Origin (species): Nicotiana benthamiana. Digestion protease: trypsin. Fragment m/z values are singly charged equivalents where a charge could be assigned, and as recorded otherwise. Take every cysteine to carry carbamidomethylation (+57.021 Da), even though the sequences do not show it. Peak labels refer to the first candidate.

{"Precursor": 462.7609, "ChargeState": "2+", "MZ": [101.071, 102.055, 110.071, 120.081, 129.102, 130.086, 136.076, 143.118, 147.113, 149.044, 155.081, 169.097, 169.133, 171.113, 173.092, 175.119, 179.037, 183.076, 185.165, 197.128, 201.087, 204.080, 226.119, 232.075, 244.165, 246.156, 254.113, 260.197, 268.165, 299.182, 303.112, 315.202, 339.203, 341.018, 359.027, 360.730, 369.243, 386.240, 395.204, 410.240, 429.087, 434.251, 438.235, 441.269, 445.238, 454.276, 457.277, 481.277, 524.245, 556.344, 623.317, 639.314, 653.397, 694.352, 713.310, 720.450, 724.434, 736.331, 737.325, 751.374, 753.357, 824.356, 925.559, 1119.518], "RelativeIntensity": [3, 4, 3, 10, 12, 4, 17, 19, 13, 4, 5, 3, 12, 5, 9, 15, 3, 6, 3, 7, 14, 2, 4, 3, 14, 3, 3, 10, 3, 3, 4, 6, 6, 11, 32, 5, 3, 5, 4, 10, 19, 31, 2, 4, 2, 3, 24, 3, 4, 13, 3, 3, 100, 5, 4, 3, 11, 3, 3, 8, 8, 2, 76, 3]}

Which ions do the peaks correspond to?
147.113 is y1 +K; 244.165 is y2 +P; 315.202 is y3 +A; 386.240 is y4 +A; 457.277 is y5 +A; 556.344 is y6 +V; 653.397 is y7 +P; 724.434 is y8 +A; 201.087 is b2 +EA; 129.102 is y1-18; 130.086 is y1-17; 183.076 is b2-18; 254.113 is b3-18; 102.055 is a1; 173.092 is a2; 268.165 is int APV; 339.203 is int AAPV; 410.240 is int PVAAA

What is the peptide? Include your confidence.
EAAPVAAAPK
Conf.: 99%
Next best: -

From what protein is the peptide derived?
Plasminogen activator inhibitor 1 RNA-binding protein-like (LOC104217876, A0A1U7VJK4, Nicotiana sylvestris), residues 25 to 34.

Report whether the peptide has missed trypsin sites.
None were missed.

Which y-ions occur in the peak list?
y1, y2, y3, y4, y5, y6, y7 and y8.

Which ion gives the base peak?
m/z 653.397 is due to y7, that is, the last 7 residues (PVAAAPK), charge 1+.